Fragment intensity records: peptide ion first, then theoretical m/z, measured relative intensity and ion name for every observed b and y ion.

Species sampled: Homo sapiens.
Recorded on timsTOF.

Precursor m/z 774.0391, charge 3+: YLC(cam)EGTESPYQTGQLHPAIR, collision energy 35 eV
277.15=54 b2
437.19=340 b3
456.29=294 y4
496.79=37 y9 2+
623.25=203 b5
690.87=444 y12 2+
706.44=182 y6
724.30=290 b6
734.39=999 y13 2+
849.43=452 y15 2+
853.34=170 b7
877.94=336 y16 2+
891.52=100 y8
981.44=236 b17 2+
1022.48=303 y18 2+
1283.69=37 y11

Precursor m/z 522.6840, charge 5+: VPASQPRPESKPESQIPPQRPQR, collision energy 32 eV
303.18=265 y2
391.23=339 y6 2+
400.23=242 y3
439.75=776 y7 2+
483.26=414 b5
496.29=400 y8 2+
603.84=502 y10 2+
668.36=785 y11 2+
716.89=999 y12 2+
781.44=251 y6
824.45=228 y14 2+
878.50=288 y7
937.50=637 y16 2+

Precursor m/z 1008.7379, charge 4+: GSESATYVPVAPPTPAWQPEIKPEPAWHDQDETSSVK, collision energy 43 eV
361.14=324 b4
432.17=409 b5
533.22=369 b6
573.26=687 y10 2+
650.34=375 y6
696.28=392 b7
750.34=624 y13 2+
795.35=590 b8
893.42=340 y8
927.44=687 y16 2+
991.47=999 b10
1008.45=358 y9
1062.51=426 b11
1097.03=670 y19 2+
1331.59=420 y11

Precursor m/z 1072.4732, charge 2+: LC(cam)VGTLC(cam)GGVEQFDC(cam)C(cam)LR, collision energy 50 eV
274.12=999 b2
373.19=343 b3
430.21=437 b4
531.26=169 b5
608.26=144 y4
644.34=368 b6
723.29=175 y5
804.37=562 b7
861.40=406 b8
870.36=256 y6
998.42=262 y7
1017.49=375 b10
1127.46=343 y8
1283.55=868 y10
1340.57=393 y11
1500.60=244 y12
1613.69=87 y13

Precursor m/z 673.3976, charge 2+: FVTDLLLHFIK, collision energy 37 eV
247.14=336 b2
348.19=395 b3
407.27=723 y3
463.22=515 b4
544.32=999 y4
576.30=373 b5
657.41=679 y5
689.39=529 b6
770.49=425 y6
883.58=410 y7
939.53=157 b8
998.60=492 y8
1086.60=239 b9
1099.65=865 y9
1199.68=201 b10

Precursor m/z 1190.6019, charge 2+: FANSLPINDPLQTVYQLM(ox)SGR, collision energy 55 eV
466.21=999 y4
533.27=979 b5
579.29=928 y5
857.45=459 b8
969.48=816 y8
1182.62=948 b11
1408.73=235 y12
1411.72=204 b13

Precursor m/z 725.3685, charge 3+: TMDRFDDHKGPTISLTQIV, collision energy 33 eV
573.36=551 y5
757.86=515 b13 2+
801.37=397 b14 2+
857.91=376 b15 2+
881.35=278 b7
908.44=402 b16 2+
972.47=999 b17 2+
1029.01=427 b18 2+

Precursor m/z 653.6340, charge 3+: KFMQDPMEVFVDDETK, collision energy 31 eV
248.16=510 y2
325.65=736 b5 2+
377.20=618 y3
492.23=398 y4
535.27=311 b4
607.26=811 y5
650.30=333 b5
655.30=301 y11 2+
706.33=827 y6
747.35=242 b6
853.39=999 y7
878.39=161 b7
952.46=188 y8
1007.43=521 b8
1081.50=344 y9
1106.50=145 b9

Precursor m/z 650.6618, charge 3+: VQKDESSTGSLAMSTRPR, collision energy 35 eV
228.13=274 b2
356.23=354 b3
471.26=318 b4
538.29=508 y10 2+
588.81=210 y11 2+
600.30=282 b5
632.33=354 y12 2+
675.84=600 y13 2+
740.36=379 y14 2+
797.88=999 y15 2+
818.43=290 y7
861.93=379 y16 2+
888.43=383 b17 2+
925.95=230 y17 2+
1019.46=40 b10

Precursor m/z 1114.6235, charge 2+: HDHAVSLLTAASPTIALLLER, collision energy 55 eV
461.19=361 b4
560.26=985 b5
647.29=999 b6
760.37=680 b7
873.46=500 b8
974.51=430 b9
1112.67=819 y10
1203.61=361 b12